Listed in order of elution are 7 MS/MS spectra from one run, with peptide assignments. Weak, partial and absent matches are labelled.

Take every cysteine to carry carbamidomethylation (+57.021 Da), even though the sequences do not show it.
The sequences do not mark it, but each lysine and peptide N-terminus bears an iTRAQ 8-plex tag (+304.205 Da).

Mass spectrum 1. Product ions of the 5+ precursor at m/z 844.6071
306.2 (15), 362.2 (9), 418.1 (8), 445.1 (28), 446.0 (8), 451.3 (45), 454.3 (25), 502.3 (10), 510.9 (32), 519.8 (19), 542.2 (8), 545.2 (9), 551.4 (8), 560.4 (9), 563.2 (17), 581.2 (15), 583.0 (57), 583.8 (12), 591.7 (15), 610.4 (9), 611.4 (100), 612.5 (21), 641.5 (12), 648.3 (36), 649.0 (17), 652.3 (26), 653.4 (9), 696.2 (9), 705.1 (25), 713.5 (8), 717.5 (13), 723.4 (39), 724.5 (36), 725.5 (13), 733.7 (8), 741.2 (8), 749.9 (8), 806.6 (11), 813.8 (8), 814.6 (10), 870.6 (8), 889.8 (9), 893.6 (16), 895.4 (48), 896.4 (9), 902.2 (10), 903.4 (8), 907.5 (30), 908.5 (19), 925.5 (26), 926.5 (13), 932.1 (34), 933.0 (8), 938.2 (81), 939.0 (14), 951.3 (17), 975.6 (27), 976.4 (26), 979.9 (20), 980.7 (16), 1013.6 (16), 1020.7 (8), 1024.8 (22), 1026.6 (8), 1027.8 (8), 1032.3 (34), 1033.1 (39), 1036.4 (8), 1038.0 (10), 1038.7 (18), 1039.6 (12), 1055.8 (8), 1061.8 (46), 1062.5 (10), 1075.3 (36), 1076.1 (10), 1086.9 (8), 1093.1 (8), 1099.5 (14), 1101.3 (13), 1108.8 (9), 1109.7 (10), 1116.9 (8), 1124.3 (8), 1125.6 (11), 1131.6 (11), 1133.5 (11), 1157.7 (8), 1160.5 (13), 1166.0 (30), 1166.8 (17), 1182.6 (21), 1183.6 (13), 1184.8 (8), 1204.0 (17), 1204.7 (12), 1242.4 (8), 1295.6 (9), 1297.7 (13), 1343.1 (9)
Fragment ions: none
Peptide candidates: no peptide assigned

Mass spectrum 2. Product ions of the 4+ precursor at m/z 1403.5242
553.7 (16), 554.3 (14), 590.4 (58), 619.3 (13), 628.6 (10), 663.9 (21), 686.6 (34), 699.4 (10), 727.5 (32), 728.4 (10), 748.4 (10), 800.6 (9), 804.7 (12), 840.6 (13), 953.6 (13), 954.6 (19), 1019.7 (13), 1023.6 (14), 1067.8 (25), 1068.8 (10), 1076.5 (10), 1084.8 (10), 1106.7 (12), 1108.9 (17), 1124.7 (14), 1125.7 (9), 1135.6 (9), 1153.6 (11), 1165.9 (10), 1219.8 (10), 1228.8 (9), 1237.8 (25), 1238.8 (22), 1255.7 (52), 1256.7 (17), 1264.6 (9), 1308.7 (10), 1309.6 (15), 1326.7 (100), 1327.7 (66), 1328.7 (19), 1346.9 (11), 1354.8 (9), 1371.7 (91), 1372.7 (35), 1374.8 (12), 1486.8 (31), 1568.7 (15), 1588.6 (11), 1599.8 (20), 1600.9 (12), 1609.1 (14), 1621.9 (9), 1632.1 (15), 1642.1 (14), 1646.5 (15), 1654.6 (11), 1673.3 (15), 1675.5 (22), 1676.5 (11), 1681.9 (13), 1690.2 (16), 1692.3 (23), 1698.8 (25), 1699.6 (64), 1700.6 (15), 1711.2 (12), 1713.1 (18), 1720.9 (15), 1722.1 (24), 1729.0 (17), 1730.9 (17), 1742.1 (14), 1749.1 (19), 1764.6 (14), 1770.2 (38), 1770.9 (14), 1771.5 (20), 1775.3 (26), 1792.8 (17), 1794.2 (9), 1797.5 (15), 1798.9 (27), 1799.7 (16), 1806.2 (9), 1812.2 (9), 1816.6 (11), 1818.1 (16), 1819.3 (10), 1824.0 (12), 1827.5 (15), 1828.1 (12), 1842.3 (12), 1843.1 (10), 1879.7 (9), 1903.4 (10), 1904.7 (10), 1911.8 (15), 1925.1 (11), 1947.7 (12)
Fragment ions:
m/z 727.5: y3
m/z 804.7: y8^2+
m/z 1812.2: y27^2+
m/z 1925.1: b29^2+
m/z 728.4: y3 M+1
Peptide candidates:
- TGFLICAFLVEKM(+15.99)DWSIEAAVATFAQARPPGIYKGDYLK as its M+1 isotope (30%)
- TGFLICAFLVEKMDWSIEAAVATFAQARPP(+15.99)GIYKGDYLK as its M+1 isotope (10%)
- another sequence or form (60%)
Same sequence; the site is what is uncertain.

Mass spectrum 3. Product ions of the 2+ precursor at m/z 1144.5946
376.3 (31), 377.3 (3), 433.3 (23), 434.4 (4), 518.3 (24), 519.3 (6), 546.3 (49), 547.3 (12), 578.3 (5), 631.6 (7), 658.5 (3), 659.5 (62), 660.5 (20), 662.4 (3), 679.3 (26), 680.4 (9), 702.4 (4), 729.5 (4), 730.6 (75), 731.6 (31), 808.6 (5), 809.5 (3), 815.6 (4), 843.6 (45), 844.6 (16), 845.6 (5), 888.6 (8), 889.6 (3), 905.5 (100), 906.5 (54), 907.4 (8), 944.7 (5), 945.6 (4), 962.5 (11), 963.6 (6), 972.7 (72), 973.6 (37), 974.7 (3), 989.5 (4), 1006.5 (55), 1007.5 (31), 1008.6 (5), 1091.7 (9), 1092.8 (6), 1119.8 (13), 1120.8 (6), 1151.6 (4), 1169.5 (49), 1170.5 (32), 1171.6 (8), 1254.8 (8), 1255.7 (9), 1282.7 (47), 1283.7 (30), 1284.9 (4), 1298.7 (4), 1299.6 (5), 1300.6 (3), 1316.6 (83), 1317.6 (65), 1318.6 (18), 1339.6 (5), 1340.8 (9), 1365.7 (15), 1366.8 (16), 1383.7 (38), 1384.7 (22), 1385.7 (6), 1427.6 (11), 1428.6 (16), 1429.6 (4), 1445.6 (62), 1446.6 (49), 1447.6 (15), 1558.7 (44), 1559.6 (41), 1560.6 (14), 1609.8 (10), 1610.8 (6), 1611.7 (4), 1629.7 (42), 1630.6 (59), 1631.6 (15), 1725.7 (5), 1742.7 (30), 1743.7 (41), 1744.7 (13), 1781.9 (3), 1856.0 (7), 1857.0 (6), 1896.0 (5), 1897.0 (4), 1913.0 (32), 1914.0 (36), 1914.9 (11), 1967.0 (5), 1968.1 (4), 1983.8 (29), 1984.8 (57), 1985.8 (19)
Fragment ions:
m/z 578.3: y4
m/z 679.3: y5
m/z 808.6: y6
m/z 905.5: y7
m/z 1006.5: y8
m/z 1169.5: y9
m/z 1316.6: y10
m/z 1445.6: y11
m/z 1558.7: y12
m/z 1629.7: y13
m/z 1742.7: y14
m/z 1856.0: y15
m/z 1913.0: y16
m/z 376.3: b1
m/z 433.3: b2
m/z 546.3: b3
m/z 659.5: b4
m/z 730.6: b5
m/z 843.6: b6
m/z 972.7: b7
m/z 1119.8: b8
m/z 1282.7: b9
m/z 1383.7: b10
m/z 1609.8: b12
m/z 1781.9: b14
m/z 662.4: y5-NH3
m/z 989.5: y8-NH3
m/z 1151.6: y9-H2O
m/z 1298.7: y10-H2O
m/z 1299.6: y10-NH3
m/z 1427.6: y11-H2O
m/z 1428.6: y11-NH3
m/z 1725.7: y14-NH3
m/z 1365.7: b10-H2O
m/z 518.3: a3
m/z 631.6: a4
m/z 702.4: a5
m/z 944.7: a7
m/z 1091.7: a8
m/z 1254.8: a9
m/z 377.3: b1 M+1
m/z 434.4: b2 M+1
m/z 547.3: b3 M+1
m/z 660.5: b4 M+1
m/z 680.4: y5 M+1
m/z 731.6: b5 M+1
m/z 809.5: y6 M+1
m/z 844.6: b6 M+1
m/z 906.5: y7 M+1
m/z 973.6: b7 M+1
m/z 1007.5: y8 M+1
m/z 1120.8: b8 M+1
m/z 1170.5: y9 M+1
m/z 1283.7: b9 M+1
m/z 1300.6: y10-NH3 M+1
m/z 1317.6: y10 M+1
m/z 1384.7: b10 M+1
m/z 1429.6: y11-NH3 M+1
m/z 1446.6: y11 M+1
m/z 1559.6: y12 M+1
m/z 1610.8: b12 M+1
m/z 1857.0: y15 M+1
m/z 1914.0: y16 M+1
Peptide candidates:
- AGLLALEFYTPETANW(+31.99)R (85%)
- another sequence or form (15%)
Theoretical neutral mass: 2287.1792 Da | Cleavages seen: 14 of 16 | Order taken from the database: N15-R17

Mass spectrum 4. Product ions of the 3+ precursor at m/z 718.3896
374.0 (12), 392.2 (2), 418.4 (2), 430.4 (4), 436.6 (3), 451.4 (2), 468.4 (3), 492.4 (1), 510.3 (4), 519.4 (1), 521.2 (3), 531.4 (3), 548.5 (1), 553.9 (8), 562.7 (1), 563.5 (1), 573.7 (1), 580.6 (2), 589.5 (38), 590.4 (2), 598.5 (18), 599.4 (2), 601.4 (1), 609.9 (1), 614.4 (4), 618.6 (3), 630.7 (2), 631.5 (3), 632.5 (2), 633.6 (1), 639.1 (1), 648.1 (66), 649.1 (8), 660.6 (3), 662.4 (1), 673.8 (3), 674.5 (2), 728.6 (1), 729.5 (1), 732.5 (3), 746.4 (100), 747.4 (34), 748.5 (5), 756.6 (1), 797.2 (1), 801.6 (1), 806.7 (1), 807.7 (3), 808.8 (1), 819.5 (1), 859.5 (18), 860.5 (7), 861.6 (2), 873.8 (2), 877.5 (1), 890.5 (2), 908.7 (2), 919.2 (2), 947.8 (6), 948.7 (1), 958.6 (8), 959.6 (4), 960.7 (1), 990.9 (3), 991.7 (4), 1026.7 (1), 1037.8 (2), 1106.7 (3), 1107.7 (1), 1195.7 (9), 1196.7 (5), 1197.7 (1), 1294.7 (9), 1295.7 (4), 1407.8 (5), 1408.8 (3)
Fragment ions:
m/z 521.2: y3
m/z 746.4: y5
m/z 374.0: y5^2+
m/z 859.5: y6
m/z 430.4: y6^2+
m/z 958.6: y7
m/z 673.8: y11^2+
m/z 418.4: b1
m/z 531.4: b2
m/z 1195.7: b8
m/z 598.5: b8^2+
m/z 1294.7: b9
m/z 648.1: b9^2+
m/z 1407.8: b10
m/z 614.4: y10-H2O^2+
m/z 890.5: b5-H2O
m/z 1106.7: b7-H2O
m/z 553.9: b7-H2O^2+
m/z 589.5: b8-H2O^2+
m/z 860.5: y6 M+1
m/z 959.6: y7 M+1
m/z 1107.7: b7-H2O M+1
m/z 1196.7: b8 M+1
m/z 1295.7: b9 M+1
m/z 1408.8: b10 M+1
Peptide candidates:
- LIEFTESAVIPQW(+31.99)QR (85%)
- another sequence or form (15%)
Theoretical neutral mass: 2152.1471 Da | Cleavages seen: 7 of 14 | Order taken from the database: E3-F4, T5-A8, P11-Q12, W13-R15

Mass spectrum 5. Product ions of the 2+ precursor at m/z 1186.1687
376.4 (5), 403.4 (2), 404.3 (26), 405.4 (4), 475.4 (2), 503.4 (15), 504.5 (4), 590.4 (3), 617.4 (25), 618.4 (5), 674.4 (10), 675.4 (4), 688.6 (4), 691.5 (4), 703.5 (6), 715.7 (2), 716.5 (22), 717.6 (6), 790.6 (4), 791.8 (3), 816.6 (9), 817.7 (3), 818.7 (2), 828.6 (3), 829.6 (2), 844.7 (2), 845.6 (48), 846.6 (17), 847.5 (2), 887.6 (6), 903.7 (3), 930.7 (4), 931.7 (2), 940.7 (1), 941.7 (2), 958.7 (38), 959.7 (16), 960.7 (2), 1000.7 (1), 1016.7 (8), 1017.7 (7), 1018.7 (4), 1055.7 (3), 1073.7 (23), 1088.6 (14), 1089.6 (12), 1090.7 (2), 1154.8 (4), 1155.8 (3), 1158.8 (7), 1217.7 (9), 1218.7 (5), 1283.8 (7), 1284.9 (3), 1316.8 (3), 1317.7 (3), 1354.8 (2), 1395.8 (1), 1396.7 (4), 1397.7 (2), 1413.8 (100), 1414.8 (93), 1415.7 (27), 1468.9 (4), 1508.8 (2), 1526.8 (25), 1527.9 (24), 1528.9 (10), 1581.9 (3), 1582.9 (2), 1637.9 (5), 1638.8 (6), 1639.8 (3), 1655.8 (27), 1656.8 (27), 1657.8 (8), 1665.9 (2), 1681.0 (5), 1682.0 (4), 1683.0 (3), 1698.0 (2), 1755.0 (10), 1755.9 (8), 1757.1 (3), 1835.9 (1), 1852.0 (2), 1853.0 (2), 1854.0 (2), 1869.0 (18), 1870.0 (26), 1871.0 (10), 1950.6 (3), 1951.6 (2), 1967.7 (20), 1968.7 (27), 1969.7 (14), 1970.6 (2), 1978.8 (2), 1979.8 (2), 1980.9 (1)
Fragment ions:
m/z 691.5: y5
m/z 790.6: y6
m/z 903.7: y7
m/z 1088.6: y9
m/z 1217.7: y10
m/z 1316.8: y11
m/z 1413.8: y12
m/z 1526.8: y13
m/z 1655.8: y14
m/z 1755.0: y15
m/z 1869.0: y16
m/z 404.3: b1
m/z 503.4: b2
m/z 617.4: b3
m/z 716.5: b4
m/z 845.6: b5
m/z 958.7: b6
m/z 1055.7: b7
m/z 1154.8: b8
m/z 1283.8: b9
m/z 1354.8: b10
m/z 1468.9: b11
m/z 1581.9: b12
m/z 1681.0: b13
m/z 674.4: y5-NH3
m/z 1396.7: y12-NH3
m/z 1508.8: y13-H2O
m/z 1637.9: y14-H2O
m/z 1638.8: y14-NH3
m/z 1852.0: y16-NH3
m/z 828.6: b5-NH3
m/z 941.7: b6-NH3
m/z 376.4: a1
m/z 475.4: a2
m/z 688.6: a4
m/z 930.7: a6
m/z 405.4: b1 M+1
m/z 504.5: b2 M+1
m/z 618.4: b3 M+1
m/z 675.4: y5-NH3 M+1
m/z 717.6: b4 M+1
m/z 829.6: b5-NH3 M+1
m/z 846.6: b5 M+1
m/z 959.7: b6 M+1
m/z 1089.6: y9 M+1
m/z 1155.8: b8 M+1
m/z 1218.7: y10 M+1
m/z 1284.9: b9 M+1
m/z 1317.7: y11 M+1
m/z 1397.7: y12-NH3 M+1
m/z 1414.8: y12 M+1
m/z 1527.9: y13 M+1
m/z 1582.9: b12 M+1
m/z 1639.8: y14-NH3 M+1
m/z 1656.8: y14 M+1
m/z 1682.0: b13 M+1
m/z 1755.9: y15 M+1
m/z 1853.0: y16-NH3 M+1
m/z 1870.0: y16 M+1
Peptide candidates:
- VVNVELPVEANLVW(+31.99)QLGR (85%)
- another sequence or form (15%)
Theoretical neutral mass: 2370.3214 Da | Cleavages seen: 13 of 17 | Order taken from the database: W14-R18

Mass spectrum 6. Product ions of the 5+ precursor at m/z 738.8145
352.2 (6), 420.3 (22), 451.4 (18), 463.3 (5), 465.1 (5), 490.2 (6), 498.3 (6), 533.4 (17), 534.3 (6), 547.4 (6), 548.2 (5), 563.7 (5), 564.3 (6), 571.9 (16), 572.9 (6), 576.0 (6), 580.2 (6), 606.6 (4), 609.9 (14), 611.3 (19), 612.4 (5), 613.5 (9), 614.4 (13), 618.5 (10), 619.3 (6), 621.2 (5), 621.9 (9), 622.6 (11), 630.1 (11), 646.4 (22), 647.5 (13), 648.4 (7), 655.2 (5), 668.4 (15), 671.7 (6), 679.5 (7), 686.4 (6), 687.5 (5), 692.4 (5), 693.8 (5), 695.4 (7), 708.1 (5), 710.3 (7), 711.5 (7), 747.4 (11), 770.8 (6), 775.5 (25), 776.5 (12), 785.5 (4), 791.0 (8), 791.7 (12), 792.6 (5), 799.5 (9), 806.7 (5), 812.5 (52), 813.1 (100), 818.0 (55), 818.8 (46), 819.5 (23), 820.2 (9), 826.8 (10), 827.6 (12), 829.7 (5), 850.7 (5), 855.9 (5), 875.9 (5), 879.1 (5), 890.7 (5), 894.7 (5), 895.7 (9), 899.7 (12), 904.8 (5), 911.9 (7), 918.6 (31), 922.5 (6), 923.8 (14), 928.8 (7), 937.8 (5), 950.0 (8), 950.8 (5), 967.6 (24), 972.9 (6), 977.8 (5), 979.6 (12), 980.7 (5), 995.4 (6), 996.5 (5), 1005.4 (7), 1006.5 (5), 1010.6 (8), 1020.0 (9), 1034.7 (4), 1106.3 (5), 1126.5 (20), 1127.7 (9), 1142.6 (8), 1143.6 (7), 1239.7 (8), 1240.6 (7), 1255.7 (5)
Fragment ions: none
Peptide candidates: no reliable match

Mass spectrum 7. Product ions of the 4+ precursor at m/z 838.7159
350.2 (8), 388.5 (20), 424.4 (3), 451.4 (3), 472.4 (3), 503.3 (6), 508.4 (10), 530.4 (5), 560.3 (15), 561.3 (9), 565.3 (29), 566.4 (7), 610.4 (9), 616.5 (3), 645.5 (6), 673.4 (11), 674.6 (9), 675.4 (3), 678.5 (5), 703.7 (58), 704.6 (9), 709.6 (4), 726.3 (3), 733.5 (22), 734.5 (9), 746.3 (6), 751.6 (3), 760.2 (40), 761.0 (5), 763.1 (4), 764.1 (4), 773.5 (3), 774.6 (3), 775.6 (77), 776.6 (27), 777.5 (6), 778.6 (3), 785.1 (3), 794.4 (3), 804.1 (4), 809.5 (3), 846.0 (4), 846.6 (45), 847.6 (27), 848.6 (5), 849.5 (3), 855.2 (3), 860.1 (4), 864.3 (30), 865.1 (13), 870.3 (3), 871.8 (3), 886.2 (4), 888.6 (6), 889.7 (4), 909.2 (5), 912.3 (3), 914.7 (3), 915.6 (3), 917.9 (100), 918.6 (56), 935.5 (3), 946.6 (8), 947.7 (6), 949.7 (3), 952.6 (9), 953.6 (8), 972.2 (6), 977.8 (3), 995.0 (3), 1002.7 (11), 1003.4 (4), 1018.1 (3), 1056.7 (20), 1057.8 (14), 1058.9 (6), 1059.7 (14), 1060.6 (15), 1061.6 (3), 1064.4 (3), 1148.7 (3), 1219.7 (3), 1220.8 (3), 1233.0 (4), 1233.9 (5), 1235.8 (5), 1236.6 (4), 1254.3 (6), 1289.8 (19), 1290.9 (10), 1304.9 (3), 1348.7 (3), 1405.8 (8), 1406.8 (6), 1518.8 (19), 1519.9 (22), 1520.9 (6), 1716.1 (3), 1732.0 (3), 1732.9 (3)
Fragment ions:
m/z 508.4: y13^3+
m/z 1018.1: y18^2+
m/z 565.3: b2
m/z 678.5: b3
m/z 775.6: b4
m/z 388.5: b4^2+
m/z 888.6: b5
m/z 1716.1: b13
m/z 1405.8: y12-H2O
m/z 566.4: b2 M+1
Peptide candidates:
- IFIPLN(+0.98)ITVQGDVIVSM(+15.99)YHLRSTIGSR as its M+1 isotope (20%)
- IFIPLNITVQ(+0.98)GDVIVSM(+15.99)YHLRSTIGSR as its M+1 isotope (10%)
- HVYCLHAINHVLKANAQVLANNSR as its M+1 isotope (10%)
- IFIPLNITVQGDVIVSM(+15.99)YHLRSTIGSR as its M+2 isotope (5%)
- another sequence or form (55%)

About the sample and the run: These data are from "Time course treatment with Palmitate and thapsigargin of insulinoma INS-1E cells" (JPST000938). This one is from Rattus rattus. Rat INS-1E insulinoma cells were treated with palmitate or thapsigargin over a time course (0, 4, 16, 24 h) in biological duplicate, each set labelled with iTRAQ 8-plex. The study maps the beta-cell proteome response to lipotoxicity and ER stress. Experimental condition: material: INS-1E insulinoma cells; strain: INS-1E. enzyme=trypsin. Measured on LTQ Orbitrap Velos (CID). Fragments were measured at unit resolution, so match them within 0.5 m/z.